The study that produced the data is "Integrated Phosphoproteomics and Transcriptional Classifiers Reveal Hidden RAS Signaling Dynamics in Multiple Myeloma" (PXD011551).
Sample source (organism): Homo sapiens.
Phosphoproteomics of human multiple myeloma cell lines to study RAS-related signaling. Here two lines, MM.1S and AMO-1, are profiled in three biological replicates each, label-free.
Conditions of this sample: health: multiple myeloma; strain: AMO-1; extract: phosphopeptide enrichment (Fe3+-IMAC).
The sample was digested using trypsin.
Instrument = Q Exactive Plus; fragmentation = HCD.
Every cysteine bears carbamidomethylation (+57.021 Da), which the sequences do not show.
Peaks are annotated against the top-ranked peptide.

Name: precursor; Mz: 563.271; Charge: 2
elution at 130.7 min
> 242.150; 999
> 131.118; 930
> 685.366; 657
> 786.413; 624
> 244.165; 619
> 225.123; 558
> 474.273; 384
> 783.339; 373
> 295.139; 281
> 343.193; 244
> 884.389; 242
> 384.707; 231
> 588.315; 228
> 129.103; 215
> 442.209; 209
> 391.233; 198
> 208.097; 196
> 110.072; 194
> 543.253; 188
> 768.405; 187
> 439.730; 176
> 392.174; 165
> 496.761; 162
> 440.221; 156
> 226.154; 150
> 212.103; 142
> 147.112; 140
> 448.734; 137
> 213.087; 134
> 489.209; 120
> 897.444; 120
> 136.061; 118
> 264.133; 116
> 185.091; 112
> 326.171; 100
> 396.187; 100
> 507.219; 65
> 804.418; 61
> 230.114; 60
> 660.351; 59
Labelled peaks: 147.112 is y1+, 244.165 is y2+, 391.233 is y3+, 783.339 is y6+, 392.174 is y6++, 884.389 is y7+, 242.150 is b2+, 343.193 is b3+, 129.103 is y1-H2O+, 226.154 is y2-H2O+, 474.273 is y4-H3PO4+, 588.315 is y5-H3PO4+, 685.366 is y6-H3PO4+, 786.413 is y7-H3PO4+, 225.123 is b2-NH3+, 326.171 is b3-NH3+, 212.103 is int(PN), 230.114 is int(QT)
Candidate peptides:
1) LQTPNT[+79.9663]FPK	very high
Mods: phosphorylation on T6
Chemical formula: C48H77N12O17P
Monoisotopic mass: 1124.5267 Da
From protein: Nucleolar and coiled-body phosphoprotein 1 (NOLC1, Q14978)
Residues: 605-613
Protein's organism: Homo sapiens